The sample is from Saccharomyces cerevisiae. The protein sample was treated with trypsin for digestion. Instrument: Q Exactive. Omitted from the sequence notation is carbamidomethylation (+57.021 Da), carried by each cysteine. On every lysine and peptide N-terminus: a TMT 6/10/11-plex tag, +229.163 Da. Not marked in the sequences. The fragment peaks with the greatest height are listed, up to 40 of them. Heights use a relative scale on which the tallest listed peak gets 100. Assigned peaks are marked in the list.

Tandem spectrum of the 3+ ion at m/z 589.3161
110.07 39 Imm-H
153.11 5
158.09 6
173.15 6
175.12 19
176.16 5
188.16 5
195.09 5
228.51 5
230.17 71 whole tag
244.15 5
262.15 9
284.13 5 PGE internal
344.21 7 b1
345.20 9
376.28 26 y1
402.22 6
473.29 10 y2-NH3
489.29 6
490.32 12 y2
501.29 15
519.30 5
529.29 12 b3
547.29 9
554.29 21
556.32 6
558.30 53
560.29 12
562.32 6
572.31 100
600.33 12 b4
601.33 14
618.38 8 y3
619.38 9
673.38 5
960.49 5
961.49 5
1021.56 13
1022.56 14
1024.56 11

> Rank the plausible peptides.
NANAPGEAGHQNK - confident